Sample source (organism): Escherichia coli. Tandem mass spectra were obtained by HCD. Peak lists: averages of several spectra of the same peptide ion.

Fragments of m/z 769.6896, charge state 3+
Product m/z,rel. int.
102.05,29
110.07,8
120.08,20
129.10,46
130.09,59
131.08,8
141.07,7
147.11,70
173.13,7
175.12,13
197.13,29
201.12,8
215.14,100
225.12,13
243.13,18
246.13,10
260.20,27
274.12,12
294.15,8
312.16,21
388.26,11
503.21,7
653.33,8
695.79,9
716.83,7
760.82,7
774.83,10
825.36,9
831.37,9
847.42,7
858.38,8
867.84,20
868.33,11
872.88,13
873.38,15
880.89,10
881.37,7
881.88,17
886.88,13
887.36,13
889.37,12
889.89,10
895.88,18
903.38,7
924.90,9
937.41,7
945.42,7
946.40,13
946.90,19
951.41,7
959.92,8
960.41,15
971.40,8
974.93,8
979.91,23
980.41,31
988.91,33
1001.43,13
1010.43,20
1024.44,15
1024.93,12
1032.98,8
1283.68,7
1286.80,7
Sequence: ELSAEGFNFIGTGVSGGEEGALK plus a potassium ion in place of a proton (+37.956 Da), site not determined
Confidence: 0.60
Other candidates: nothing close
Peaks accounted for: a1+ 102.05, F immonium 120.08, y1-H2O+ 129.10, y1-NH3+ 130.09, y1+ 147.11, a2+ 215.14, b2-H2O+ 225.12, b2+ 243.13, y2+ 260.20, b3-H2O+ 312.16, y4+ 388.26, y9+ 847.42, b8-H2O+ 868.33, y19-NH3++ 945.42, y21++ 1032.98